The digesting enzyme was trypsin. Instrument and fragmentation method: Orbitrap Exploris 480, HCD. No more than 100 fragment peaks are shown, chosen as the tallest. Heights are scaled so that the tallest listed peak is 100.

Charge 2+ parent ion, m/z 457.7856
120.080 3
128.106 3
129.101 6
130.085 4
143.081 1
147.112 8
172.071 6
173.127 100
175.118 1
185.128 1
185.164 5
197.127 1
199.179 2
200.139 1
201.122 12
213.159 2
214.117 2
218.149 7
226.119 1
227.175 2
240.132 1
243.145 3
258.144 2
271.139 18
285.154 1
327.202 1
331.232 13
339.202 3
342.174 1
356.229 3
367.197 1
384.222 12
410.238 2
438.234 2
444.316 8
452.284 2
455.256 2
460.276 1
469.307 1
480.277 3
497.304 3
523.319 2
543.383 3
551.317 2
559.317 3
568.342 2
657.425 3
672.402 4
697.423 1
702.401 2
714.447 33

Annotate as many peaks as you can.
147.11 y1; 218.15 y2; 331.23 y3; 444.32 y4; 543.38 y5; 657.43 y6; 714.45 y7; 201.12 b2; 258.14 b3; 697.42 b7; 129.10 y1-H2O; 130.09 y1-NH3; 200.14 y2-H2O; 240.13 b3-H2O; 173.13 a2; 172.07 int. GN; 185.13 int. LA; 185.16 int. VI-CO; 199.18 int. IL-CO; 213.16 int. VI; 214.12 int. NV; 227.18 int. IL; 271.14 int. GNV; 285.15 int. LGN; 327.20 int. NVI; 384.22 int. LGNV

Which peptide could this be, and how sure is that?
* SLGNVILAK (prob. 0.99)